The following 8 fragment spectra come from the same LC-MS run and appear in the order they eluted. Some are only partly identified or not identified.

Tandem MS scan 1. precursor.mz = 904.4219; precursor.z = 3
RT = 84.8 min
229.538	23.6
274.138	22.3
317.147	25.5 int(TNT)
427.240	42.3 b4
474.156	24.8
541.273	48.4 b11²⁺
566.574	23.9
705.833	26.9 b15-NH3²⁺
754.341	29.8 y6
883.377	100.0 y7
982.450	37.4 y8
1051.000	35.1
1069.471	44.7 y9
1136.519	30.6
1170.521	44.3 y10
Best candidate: VGNRPLTGGDNASSTNTSVEYNNSEK
Estimated probability: 90%
Molecular formula: C109H175N35O46; Mass error: +0.3 ppm; Residues whose order the peaks leave open: V1-R4, P5-N11, A12-N16, Y21-K26

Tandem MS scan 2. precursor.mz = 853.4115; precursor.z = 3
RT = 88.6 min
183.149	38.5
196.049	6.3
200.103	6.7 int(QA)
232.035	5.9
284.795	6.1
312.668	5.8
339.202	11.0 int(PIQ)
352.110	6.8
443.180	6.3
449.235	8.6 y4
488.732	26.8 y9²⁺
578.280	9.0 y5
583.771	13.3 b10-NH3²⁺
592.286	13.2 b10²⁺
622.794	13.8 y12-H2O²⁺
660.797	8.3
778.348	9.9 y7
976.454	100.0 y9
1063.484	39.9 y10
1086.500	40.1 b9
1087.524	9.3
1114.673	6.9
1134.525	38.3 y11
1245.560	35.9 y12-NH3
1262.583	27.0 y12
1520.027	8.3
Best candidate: ITKDQQEENPIQASPTAEESSQK
Estimated probability: 90%
Molecular formula: C105H172N30O44; Mass error: -0.7 ppm; Residues whose order the peaks leave open: I1-N9, P15-T16, A17-E18, S20-K23

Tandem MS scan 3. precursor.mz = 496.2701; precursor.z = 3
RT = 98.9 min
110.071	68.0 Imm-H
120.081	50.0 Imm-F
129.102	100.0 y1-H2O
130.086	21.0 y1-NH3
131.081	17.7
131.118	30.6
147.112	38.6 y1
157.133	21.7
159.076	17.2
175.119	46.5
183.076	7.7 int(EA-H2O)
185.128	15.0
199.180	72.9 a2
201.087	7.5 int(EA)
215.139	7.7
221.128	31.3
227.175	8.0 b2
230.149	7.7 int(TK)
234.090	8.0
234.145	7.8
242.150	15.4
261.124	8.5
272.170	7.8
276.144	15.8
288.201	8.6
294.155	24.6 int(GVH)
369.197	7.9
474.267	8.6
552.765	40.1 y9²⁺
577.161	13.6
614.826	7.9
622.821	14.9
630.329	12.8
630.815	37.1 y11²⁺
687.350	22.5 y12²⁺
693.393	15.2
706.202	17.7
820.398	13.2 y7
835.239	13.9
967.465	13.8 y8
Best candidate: IIGVHFEADETKK
Estimated probability: 99%
Molecular formula: C67H107N17O21; Mass error: +3.8 ppm; Residues whose order the peaks leave open: G3-V4, E7-K12

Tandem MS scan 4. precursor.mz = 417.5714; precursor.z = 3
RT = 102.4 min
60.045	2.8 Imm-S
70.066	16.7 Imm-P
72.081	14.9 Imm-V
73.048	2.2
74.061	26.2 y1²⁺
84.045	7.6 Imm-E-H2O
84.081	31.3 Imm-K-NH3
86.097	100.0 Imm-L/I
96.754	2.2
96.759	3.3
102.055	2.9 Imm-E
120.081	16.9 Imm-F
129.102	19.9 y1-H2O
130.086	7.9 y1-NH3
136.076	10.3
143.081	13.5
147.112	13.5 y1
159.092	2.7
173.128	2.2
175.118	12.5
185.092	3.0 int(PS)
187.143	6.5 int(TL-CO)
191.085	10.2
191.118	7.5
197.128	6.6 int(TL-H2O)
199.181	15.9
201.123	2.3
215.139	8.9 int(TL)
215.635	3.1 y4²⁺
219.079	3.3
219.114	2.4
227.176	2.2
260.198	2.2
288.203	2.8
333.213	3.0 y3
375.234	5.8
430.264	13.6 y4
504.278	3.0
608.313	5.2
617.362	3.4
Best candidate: KFTETLTPSVK
Estimated probability: 50%

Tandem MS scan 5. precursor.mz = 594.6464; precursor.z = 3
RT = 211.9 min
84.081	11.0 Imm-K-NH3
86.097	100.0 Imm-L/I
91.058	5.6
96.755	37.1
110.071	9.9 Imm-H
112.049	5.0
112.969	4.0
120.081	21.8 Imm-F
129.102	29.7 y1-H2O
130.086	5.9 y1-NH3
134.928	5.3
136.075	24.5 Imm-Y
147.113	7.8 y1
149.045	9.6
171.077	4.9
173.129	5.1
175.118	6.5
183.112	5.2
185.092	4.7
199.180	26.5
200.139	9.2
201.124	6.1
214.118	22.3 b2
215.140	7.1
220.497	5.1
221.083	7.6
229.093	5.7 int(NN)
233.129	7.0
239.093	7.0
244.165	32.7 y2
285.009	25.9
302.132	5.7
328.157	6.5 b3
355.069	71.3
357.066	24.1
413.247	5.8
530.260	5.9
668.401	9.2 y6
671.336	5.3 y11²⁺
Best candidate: VNNIPYEFHPIDVPK
Estimated probability: 90%
Molecular formula: C84H124N20O23; Mass error: +1.4 ppm; Residues whose order the peaks leave open: V1-N2, P5-H9, P10-V13

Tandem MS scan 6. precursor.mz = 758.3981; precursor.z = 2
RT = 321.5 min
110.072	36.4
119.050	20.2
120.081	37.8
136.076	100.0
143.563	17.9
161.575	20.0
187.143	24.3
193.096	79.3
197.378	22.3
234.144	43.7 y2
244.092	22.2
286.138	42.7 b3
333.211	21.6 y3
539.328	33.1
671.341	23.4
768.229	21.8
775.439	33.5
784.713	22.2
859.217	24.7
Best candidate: DGLEDQLLAEVVSK
Estimated probability: 60%

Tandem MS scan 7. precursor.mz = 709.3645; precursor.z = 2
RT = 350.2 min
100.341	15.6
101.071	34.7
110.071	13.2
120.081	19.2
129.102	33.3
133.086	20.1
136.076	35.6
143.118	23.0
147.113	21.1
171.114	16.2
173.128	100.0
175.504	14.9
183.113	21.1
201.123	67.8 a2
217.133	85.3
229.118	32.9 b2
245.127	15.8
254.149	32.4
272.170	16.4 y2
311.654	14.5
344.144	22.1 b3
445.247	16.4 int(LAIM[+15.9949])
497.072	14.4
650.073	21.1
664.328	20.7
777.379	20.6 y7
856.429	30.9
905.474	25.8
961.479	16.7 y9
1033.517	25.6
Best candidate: DIDLAIM[+15.9949]VGAMPR
Estimated probability: 65%
Other possibilities: DIDLAIMVGAM[+15.9949]PR, 25%
The peaks do not settle the modification site.

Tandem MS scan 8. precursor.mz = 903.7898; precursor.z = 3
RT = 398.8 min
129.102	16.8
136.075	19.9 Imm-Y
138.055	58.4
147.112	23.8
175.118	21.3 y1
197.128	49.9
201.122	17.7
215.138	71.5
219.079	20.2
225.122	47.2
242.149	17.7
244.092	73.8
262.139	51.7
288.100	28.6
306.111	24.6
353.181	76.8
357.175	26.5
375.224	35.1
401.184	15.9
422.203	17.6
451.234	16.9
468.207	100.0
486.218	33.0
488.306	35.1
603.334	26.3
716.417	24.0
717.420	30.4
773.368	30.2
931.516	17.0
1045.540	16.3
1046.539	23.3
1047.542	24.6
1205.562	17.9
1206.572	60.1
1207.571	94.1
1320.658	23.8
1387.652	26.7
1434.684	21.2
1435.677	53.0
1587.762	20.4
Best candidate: IIPEGIGEVQEYIDIC[+57.0215]DYAVGLSR
Estimated probability: 60%

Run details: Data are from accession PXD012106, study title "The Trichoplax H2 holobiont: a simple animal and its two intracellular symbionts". Source species: Trichoplax sp. H2. FASP digestion of pooled Trichoplax (10 or 30 animals), 0.8-3 ug peptide, nanoLC 75 cm C18 column with 460 min gradient, Q Exactive Plus. Experimental condition: material: whole animals. For digestion, trypsin was used. Spectra were acquired by HCD fragmentation.